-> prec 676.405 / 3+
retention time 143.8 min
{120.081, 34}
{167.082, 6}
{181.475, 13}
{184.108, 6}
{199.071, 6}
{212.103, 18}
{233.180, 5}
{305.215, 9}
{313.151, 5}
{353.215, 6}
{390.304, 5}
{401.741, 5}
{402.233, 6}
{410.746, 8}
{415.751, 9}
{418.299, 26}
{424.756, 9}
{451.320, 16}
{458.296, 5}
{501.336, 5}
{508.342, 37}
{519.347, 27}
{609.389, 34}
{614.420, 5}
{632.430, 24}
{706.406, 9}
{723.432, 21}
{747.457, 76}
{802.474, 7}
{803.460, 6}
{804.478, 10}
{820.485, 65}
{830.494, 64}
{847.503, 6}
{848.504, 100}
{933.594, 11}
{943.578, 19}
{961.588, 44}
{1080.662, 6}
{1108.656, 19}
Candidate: (tmtpro)-LTLDTIFVPNTGK(tmtpro) (secure)
Chemical formula: C81[13C]14H157N17[15N]4O26 | Bond coverage: 12 of 12 | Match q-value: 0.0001 | Precursor neutral mass: 2026.193 Da | Residues the ladder does not order: none
Peak annotations: 451.320: y1 +K(tmtpro); 508.342: y2 +G; 609.389: y3 +T; 723.432: y4 +N; 820.485: y5 +P; 410.746: y5²⁺; 418.299: b1 +(tmtpro)-L; 519.347: b2 +T; 632.430: b3 +L; 747.457: b4 +D; 848.504: b5 +T; 961.588: b6 +I; 1108.656: b7 +F; 706.406: y4-NH3; 353.215: y4-H2O²⁺; 802.474: y5-H2O; 803.460: y5-NH3; 401.741: y5-H2O²⁺; 402.233: y5-NH3²⁺; 501.336: b2-H2O; 614.420: b3-H2O; 830.494: b5-H2O; 943.578: b6-H2O; 390.304: a1; 933.594: a6; 1080.662: a7; 184.108: PN-CO internal; 212.103: PN internal; 313.151: PNT internal; 120.081: Imm-F; 305.215: whole tag

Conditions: Species in the dataset: Homo sapiens and Mus musculus. The sample: run type: fraction series; material: hippocampus; tmt channels: wild type and Crbn knockout mice (4 each); fraction: 7. Peptides were generated by digestion with trypsin. Run on Orbitrap Eclipse, fragmented with HCD.